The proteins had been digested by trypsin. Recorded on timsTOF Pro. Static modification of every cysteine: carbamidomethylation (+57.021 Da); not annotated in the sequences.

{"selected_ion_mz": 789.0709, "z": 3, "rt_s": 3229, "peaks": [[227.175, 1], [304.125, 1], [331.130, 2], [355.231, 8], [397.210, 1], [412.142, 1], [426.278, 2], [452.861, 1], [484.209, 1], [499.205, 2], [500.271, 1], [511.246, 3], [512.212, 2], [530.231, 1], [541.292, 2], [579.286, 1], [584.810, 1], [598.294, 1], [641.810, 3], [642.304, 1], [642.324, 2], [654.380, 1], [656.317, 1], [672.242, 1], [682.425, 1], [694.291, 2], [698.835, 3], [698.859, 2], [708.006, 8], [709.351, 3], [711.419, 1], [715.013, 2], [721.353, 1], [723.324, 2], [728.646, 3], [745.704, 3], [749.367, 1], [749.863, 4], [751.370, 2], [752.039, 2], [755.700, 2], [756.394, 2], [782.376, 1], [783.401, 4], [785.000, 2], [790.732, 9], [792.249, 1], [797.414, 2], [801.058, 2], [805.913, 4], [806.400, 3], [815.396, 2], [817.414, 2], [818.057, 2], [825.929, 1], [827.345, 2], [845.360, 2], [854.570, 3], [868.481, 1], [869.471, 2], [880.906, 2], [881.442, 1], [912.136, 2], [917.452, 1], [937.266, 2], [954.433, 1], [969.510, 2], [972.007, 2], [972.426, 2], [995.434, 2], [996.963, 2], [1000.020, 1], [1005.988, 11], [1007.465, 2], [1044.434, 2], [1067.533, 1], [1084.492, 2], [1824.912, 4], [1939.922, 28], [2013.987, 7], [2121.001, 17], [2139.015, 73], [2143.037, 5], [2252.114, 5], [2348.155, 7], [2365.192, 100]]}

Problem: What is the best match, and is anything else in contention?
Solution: LLQADDVITNN(deam)GKTVNGVDYSK (prob. 0.85) / LLQADDVITN(deam)NGKTVNGVDYSK (prob. 0.05)
The doubt is over which residue is modified.

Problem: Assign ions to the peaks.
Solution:
227.175  b2
355.231  b3
397.210  y3
426.278  b4
541.292  b5
641.810  y12++
656.317  b6
698.835  y13++
749.367  y14++
751.370  y21+++
782.376  y7
783.401  parent-NH3+++
805.913  y15++
868.481  b8
881.442  y8
969.510  b9
996.963  y19-H2O++
1005.988  y19++
1824.912  y17
1939.922  y18
2121.001  y20-H2O
2139.015  y20
2252.114  y21
2365.192  parent